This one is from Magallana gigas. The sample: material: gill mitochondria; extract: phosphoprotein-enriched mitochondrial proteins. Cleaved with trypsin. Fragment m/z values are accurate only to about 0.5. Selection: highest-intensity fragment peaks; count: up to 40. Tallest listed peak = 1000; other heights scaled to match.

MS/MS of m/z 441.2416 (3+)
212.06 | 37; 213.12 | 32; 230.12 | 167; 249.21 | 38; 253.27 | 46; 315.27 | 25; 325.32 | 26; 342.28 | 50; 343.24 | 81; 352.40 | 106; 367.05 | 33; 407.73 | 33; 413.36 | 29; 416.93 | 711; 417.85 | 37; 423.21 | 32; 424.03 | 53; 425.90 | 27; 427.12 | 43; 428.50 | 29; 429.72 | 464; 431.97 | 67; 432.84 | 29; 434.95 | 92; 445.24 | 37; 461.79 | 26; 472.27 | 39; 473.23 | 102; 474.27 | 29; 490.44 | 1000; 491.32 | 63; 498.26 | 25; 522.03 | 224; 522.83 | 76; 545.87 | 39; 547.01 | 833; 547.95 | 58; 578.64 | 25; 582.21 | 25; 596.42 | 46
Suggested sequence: DNLFEVVTTKR (firm)
Modified residues: none
Theoretical neutral mass: 1320.7038 Da
Matched intensity: 62%
Backbone bonds with an ion: 4 of 10
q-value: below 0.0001
Neutral mass: 1320.703 Da
Order not shown by the fragments: D1-N2, V6-R11
Fragment assignments: b2+ at 230.12; a3+ at 315.27; b3+ at 343.24; y6++ at 352.40; y7++ at 416.93; b4-NH3+ at 473.23; b4-NH3+ M+1 at 474.27; y8++ at 490.44; y9++ at 547.01